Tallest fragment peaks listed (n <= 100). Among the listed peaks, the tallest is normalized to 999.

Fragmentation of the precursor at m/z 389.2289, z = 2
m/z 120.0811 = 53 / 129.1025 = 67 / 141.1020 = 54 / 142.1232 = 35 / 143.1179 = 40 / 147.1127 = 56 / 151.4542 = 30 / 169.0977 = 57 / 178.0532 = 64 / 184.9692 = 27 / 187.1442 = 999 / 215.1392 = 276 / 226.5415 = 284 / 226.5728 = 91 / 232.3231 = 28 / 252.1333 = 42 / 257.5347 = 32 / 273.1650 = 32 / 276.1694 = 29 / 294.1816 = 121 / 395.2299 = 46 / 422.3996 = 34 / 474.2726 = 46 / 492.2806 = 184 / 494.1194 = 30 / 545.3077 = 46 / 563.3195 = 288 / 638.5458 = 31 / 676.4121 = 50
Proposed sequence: TLAPTFK
Assignment confidence: very high, 99%
Modified residues: none
Formula: C37H60N8O10
Calculated monoisotopic mass: 776.4432 Da
Matched intensity: 73%
Cleavages seen: 5 of 6
Fragment assignments:
120.0811  imm. F
129.1025  y(1)-18
141.1020  int AP-28
147.1127  y(1)
169.0977  int AP
187.1442  a(2)
215.1392  b(2)
276.1694  y(2)-18
294.1816  y(2)
395.2299  y(3)
474.2726  y(4)-18
492.2806  y(4)
545.3077  y(5)-18
563.3195  y(5)

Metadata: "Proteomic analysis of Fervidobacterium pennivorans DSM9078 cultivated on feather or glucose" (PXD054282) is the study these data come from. Species: Fervidobacterium pennivorans DSM 9078. Experimental condition: strain: DSM 9078; genome: CP003260. The enzyme used for digestion was trypsin. These spectra were measured on Orbitrap Exploris 480.